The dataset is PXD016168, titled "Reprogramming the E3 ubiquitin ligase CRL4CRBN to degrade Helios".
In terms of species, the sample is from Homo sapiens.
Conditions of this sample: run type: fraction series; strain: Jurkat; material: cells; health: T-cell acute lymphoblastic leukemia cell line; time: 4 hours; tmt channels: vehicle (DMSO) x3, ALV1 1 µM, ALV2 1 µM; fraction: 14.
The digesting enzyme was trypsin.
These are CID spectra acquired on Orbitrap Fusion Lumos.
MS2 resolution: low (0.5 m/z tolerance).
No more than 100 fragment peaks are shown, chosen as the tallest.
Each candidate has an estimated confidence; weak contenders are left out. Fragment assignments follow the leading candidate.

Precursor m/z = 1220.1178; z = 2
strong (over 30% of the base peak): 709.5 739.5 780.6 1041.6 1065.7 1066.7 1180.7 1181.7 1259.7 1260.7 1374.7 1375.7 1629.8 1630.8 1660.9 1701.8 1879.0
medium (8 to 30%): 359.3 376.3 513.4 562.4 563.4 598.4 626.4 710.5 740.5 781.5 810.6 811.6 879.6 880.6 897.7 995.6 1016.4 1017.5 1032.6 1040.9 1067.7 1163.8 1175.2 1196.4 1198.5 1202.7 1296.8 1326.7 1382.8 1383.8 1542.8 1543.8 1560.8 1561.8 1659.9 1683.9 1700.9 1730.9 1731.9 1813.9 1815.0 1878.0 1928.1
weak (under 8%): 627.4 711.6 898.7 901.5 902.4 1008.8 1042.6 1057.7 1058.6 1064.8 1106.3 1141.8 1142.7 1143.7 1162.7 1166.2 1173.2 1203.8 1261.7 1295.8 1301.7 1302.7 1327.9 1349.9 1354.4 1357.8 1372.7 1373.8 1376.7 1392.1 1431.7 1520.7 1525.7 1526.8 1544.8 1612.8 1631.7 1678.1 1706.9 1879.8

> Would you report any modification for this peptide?
Yes, the peptide is modified: a TMT 6/10/11-plex tag on the N-terminus, carbamidomethylation on C8 and a TMT 6/10/11-plex tag on K18.

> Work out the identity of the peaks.
376.3,y1
562.4,y2
709.5,y3
780.6,y4
1008.8,y6
1065.7,y7
1180.7,y8
1295.8,y9
1382.8,y10
1542.8,y11
1629.8,y12
1700.9,y13
1813.9,y14
359.3,b1
513.4,b3
626.4,b4
739.5,b5
810.6,b6
897.7,b7
1057.7,b8
1259.7,b10
1374.7,b11
1431.7,b12
1560.8,b13
1659.9,b14
1730.9,b15
1878.0,b16
1162.7,y8-18
1525.7,y11-17
1612.8,y12-17
1683.9,y13-17
598.4,a4
879.6,y5 or b7-18
563.4,y2 13C
627.4,b4 13C
710.5,y3 13C
740.5,b5 13C
781.5,y4 13C
898.7,b7 13C
1260.7,b10 13C
1526.8,y11-17 13C

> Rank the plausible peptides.
(tmt)-EPGLLASC(cam)SDDGEVAFWK(tmt) (0.99)

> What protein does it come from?
Probable cytosolic iron-sulfur protein assembly protein CIAO1 (CIAO1, O76071), residues 315 to 332.

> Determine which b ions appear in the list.
b1, b3, b4, b5, b6, b7, b8, b10, b11, b12, b13, b14, b15 and b16.